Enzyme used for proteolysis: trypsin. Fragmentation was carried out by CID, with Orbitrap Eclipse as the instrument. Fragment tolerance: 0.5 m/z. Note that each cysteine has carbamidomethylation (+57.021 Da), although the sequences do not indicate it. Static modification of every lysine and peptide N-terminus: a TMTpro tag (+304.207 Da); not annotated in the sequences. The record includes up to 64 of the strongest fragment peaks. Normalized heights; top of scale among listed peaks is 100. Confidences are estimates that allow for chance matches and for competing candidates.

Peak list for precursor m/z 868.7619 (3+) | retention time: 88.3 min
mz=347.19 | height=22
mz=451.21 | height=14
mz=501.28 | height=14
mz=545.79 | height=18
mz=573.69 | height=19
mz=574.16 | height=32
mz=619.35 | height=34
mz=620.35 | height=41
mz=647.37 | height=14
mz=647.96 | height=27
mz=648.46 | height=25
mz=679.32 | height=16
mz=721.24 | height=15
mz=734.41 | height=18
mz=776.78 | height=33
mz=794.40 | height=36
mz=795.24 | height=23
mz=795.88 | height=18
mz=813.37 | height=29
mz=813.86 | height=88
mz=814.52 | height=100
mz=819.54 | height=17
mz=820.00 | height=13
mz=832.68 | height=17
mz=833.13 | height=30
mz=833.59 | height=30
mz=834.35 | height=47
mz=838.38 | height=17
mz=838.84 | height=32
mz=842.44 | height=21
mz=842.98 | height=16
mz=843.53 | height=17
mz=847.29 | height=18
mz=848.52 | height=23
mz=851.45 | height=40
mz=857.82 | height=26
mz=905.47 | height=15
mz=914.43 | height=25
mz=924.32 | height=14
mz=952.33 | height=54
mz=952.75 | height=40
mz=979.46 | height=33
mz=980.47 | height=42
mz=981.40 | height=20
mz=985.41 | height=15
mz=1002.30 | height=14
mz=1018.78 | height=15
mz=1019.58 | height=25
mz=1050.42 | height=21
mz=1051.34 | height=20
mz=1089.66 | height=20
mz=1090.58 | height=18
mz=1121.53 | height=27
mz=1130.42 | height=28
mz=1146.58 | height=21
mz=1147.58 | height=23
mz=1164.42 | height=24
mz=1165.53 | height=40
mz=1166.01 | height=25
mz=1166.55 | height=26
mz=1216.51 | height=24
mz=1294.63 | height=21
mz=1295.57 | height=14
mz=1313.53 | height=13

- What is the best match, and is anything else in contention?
  AVEDISVAGFFNAGQDCTAATR
Confidence in the match: 99%
Close rivals: none in contention

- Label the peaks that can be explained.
  347.19: y3; 679.32: y6; 794.40: y7; 979.46: y9; 1050.42: y10; 1164.42: y11; 1089.66: b8; 1146.58: b9; 813.86: b13++; 1165.53: b20++; 501.28: y5-H2O; 814.52: b5-H2O; 833.13: b14-H2O++; 795.24: y7 iso1